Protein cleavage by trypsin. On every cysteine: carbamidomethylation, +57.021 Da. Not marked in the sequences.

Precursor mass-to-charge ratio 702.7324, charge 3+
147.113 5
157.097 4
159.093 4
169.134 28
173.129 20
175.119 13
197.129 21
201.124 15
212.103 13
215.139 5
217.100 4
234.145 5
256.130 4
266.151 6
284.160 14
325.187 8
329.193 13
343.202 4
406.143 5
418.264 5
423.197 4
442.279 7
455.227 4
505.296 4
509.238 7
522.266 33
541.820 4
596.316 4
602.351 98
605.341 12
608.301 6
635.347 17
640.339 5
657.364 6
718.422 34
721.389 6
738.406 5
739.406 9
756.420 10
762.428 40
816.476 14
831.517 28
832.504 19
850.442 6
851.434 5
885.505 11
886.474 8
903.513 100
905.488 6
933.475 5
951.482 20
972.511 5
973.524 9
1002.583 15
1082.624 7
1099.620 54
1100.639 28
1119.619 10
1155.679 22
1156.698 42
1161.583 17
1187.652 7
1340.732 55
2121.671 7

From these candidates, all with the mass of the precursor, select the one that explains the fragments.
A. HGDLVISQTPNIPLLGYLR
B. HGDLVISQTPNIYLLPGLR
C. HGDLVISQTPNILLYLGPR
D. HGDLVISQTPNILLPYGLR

Choice C, HGDLVISQTPNILLYLGPR.

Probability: 0.90
Peaks accounted for: y6 at 718.422 | b5 at 522.266 | y7 at 831.517 | y10 at 1155.679 | b9 at 951.482 | b6 at 635.347 | y3 at 329.193 | y1 at 175.119 | b4 2+ at 212.103 | y5 at 605.341 | internal-PNI at 325.187 | y4 at 442.279 | b8 at 850.442 | b9-H2O at 933.475 | b4 at 423.197